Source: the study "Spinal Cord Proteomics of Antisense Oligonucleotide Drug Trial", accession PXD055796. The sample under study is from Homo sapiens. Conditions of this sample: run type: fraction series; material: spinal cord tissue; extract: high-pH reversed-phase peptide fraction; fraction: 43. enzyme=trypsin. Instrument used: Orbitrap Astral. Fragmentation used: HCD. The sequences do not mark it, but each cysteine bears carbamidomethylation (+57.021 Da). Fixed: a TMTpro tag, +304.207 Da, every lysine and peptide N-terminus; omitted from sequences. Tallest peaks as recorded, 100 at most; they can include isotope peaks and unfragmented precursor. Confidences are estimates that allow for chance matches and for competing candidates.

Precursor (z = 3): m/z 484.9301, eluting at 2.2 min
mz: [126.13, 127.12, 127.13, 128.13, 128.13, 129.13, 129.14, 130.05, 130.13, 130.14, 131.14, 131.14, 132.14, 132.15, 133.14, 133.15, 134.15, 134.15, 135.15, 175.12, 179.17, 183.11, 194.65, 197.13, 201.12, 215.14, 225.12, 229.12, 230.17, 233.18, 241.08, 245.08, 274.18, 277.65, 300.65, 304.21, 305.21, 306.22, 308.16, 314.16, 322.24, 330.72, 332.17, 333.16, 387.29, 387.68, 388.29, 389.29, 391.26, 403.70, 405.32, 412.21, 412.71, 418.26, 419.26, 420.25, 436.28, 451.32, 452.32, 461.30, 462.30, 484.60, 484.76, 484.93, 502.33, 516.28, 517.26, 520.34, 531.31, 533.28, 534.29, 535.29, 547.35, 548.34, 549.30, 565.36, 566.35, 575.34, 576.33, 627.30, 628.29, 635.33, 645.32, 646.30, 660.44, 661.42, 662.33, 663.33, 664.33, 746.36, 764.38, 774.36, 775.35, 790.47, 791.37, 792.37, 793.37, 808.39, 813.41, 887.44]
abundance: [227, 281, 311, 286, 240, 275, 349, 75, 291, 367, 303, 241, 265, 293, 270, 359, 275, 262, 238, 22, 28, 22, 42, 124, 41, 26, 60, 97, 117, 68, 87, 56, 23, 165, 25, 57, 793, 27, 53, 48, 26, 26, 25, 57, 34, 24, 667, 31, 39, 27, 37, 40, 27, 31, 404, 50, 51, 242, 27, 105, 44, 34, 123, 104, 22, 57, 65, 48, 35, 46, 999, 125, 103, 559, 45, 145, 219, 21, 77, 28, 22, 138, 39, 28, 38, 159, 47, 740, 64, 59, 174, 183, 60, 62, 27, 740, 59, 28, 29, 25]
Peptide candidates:
- NDEELN[Ammonia-loss]K, probability 0.75
What each peak is:
451.32  y1+
548.34  y2+
661.42  y3+
790.47  y4+
419.26  b1+
534.29  b2+
663.33  b3+
792.37  b4+
531.31  y2-NH3+
516.28  b2-H2O+
517.26  b2-NH3+
645.32  b3-H2O+
646.30  b3-NH3+
774.36  b4-H2O+
775.35  b4-NH3+
887.44  b5-H2O+
391.26  a1+
635.33  a3+
764.38  a4+
484.93  p+++
245.08  int. DE
305.21  whole tag
126.13  reporter
127.12  reporter
127.13  reporter
128.13  reporter
128.13  reporter
129.13  reporter
129.14  reporter
130.13  reporter
130.14  reporter
131.14  reporter
131.14  reporter
132.14  reporter
132.15  reporter
133.14  reporter
133.15  reporter
134.15  reporter
134.15  reporter
135.15  reporter
306.22  whole tag isotope
452.32  y1+ isotope
535.29  b2+ isotope
664.33  b3+ isotope
793.37  b4+ isotope